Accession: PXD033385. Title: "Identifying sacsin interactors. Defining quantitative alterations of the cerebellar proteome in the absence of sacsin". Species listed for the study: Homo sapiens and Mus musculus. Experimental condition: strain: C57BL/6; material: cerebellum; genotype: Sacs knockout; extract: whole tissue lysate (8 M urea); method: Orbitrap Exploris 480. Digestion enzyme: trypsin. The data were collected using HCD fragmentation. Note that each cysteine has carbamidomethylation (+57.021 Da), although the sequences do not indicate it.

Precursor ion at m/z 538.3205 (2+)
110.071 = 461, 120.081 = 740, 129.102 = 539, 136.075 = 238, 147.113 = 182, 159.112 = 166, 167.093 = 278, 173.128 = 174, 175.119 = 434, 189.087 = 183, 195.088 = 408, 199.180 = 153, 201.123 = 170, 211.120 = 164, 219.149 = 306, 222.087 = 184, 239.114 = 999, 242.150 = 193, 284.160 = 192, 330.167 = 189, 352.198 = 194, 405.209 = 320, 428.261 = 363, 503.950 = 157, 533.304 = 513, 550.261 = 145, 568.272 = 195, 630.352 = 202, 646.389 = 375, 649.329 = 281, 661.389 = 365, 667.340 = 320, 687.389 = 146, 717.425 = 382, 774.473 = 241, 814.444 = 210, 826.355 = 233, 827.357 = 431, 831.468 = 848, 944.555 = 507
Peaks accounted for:
129.102 → y1-H2O
147.113 → y1
189.087 → b2
284.160 → b3-H2O
661.389 → y6
774.473 → y7
Best candidate: TSLITTLAQK
Estimated confidence: 85%
Molecular formula: C47H86N12O16
Calculated monoisotopic mass: 1074.6285 Da
Error: -1.9 ppm
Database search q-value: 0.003
Specificity: one end was not made by the enzyme
Residues the ladder does not order: T1-S2, T5-Q9